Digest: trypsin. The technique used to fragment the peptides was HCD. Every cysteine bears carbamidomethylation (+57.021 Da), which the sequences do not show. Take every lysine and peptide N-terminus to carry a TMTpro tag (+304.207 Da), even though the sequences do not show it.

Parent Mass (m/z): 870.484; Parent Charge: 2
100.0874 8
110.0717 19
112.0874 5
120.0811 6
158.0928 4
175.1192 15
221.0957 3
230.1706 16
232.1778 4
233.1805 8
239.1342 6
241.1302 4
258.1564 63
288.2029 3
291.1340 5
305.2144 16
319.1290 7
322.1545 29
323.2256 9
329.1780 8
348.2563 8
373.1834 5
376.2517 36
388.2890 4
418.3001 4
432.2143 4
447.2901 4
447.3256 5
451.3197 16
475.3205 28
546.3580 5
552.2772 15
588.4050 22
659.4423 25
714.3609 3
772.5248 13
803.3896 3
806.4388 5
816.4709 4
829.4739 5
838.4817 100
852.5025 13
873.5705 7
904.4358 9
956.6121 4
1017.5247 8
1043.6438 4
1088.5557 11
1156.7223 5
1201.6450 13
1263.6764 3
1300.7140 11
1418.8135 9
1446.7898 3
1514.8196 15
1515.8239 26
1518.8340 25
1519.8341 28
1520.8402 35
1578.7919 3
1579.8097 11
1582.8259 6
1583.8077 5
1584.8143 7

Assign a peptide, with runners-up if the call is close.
{"AVLALTTSLEDM(ox)R": "confident, 99%"}

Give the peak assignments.
838.4817 prec-64^2, 258.1564 y2-64, 376.2517 b1, 322.1545 y2, 475.3205 b2, 659.4423 b4, 588.4050 b3, 305.2144 intact tag, 175.1192 y1, 1201.6450 y11-64, 772.5248 b5, 1300.7140 y12-64, 1088.5557 y10-64, 904.4358 y8-64, 1418.8135 b11, 1017.5247 y9-64, 348.2563 a1, 873.5705 b6, 1156.7223 b9-18, 112.0874 imm R-17, 373.1834 y3-64, 447.3256 a2, 956.6121 b7-18, 158.0928 y1-17, 1043.6438 b8-18, 803.3896 y7-64

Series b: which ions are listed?
b1, b2, b3, b4, b5, b6 and b11.